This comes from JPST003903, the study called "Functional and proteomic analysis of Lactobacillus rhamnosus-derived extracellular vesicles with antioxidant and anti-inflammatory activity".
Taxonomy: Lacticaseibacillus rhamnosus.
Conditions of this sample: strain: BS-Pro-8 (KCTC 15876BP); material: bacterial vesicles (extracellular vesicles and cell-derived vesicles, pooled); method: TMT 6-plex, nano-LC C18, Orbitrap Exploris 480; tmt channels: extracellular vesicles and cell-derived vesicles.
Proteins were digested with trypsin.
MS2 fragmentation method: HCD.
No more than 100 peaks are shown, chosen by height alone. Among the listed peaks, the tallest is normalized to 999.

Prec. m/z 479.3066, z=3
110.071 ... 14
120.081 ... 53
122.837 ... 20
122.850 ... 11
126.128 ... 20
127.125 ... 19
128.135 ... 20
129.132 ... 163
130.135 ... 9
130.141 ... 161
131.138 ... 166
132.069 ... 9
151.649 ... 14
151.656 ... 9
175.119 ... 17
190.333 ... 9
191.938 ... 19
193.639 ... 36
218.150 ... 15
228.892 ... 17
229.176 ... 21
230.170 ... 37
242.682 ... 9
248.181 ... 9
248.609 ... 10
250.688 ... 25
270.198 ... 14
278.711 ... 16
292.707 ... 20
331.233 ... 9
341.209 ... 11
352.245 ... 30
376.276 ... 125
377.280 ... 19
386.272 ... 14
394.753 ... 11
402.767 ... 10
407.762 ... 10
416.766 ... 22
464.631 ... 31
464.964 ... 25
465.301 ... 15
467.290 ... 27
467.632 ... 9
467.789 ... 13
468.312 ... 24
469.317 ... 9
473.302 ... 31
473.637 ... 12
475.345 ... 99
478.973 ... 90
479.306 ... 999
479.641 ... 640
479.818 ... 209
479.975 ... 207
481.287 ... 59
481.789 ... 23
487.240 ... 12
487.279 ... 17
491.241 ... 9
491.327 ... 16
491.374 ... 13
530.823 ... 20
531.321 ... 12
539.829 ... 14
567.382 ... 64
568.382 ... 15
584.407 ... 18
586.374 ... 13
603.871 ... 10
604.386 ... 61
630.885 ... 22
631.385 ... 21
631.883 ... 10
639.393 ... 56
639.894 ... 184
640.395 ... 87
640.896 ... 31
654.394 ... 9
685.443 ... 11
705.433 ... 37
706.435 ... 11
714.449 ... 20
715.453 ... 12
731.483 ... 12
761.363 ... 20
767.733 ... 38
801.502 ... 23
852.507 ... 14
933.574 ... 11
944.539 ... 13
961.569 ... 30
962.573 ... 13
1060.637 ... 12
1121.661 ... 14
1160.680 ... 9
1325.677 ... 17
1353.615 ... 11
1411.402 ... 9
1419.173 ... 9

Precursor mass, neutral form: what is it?
The m/z less the proton mass (1.00728), all multiplied by 3, is 1434.898 Da.

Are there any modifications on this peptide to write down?
The answer is yes: a TMT 6/10/11-plex tag on the N-terminus and a TMT 6/10/11-plex tag on K8.

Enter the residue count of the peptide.
8 amino acid residues.

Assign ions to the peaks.
376.276 y1; 475.345 y2; 604.386 y3; 705.433 y4; 852.507 y5; 386.272 b1; 193.639 b1^2+; 584.407 b3; 292.707 b3^2+; 731.483 b4; 416.766 b5^2+; 961.569 b6; 481.287 b6^2+; 1060.637 b7; 530.823 b7^2+; 586.374 y3-H2O; 467.290 y6-H2O^2+; 468.312 b2-NH3; 567.382 b3-NH3; 714.449 b4-NH3; 407.762 b5-H2O^2+; 944.539 b6-NH3; 933.574 a6; 473.302 precursor-H2O^3+; 479.306 precursor^3+; 120.081 immonium F; 230.170 intact tag; 126.128 reporter; 127.125 reporter; 128.135 reporter; 129.132 reporter; 130.135 reporter; 130.141 reporter; 131.138 reporter; 377.280 y1 isotope; 467.789 y6-H2O^2+ isotope; 469.317 b2-NH3 isotope; 473.637 precursor-H2O^3+ isotope; 479.641 precursor^3+ isotope; 479.975 precursor^3+ 2nd isotope; 481.789 b6^2+ isotope; 531.321 b7^2+ isotope; 568.382 b3-NH3 isotope; 706.435 y4 isotope; 715.453 b4-NH3 isotope; 962.573 b6 isotope

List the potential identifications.
(+229.16)-RVVFTEVK(+229.16), probability 0.99

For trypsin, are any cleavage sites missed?
Count: 1. Location: after R1.